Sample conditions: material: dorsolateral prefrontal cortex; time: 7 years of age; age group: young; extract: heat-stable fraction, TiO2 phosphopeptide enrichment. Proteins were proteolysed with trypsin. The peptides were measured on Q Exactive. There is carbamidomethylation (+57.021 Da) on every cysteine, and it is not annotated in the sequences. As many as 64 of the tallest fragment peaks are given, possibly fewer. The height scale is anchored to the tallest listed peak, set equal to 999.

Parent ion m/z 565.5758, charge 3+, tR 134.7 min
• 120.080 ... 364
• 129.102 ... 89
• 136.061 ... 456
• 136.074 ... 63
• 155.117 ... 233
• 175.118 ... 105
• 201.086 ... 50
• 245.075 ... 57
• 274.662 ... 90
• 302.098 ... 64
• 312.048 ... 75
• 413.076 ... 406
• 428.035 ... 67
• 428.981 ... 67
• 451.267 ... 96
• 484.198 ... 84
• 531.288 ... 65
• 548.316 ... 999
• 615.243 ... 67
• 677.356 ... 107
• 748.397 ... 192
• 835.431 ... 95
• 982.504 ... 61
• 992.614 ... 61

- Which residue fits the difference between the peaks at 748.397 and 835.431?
  The peaks are 87.034 apart, matching serine (S) with residue mass 87.032.

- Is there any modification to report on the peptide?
  Yes (phosphorylation on S1).

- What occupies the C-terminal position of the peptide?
  Arginine, i.e. R.

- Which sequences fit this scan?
  S[+79.9663]IDEGMFSAEPYLR
Chance of being right: 0.98

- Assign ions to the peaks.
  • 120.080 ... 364 immonium F
• 129.102 ... 89 none
• 136.061 ... 456 none
• 136.074 ... 63 immonium Y
• 155.117 ... 233 none
• 175.118 ... 105 y1
• 201.086 ... 50 int. AE
• 245.075 ... 57 int. DE
• 274.662 ... 90 y4 2+
• 302.098 ... 64 int. DEG
• 312.048 ... 75 none
• 413.076 ... 406 none
• 428.035 ... 67 none
• 428.981 ... 67 none
• 451.267 ... 96 y3
• 484.198 ... 84 b5-H3PO4
• 531.288 ... 65 y4-NH3
• 548.316 ... 999 y4
• 615.243 ... 67 b6-H3PO4
• 677.356 ... 107 y5
• 748.397 ... 192 y6
• 835.431 ... 95 y7
• 982.504 ... 61 y8
• 992.614 ... 61 none

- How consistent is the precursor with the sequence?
  Theoretical m/z = 565.5759, thus error = -0.2 ppm.

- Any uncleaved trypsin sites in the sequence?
  No missed cleavages.

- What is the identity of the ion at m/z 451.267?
  The ion y3 accounts for m/z 451.267: the last 3 residues (YLR), charge 1+.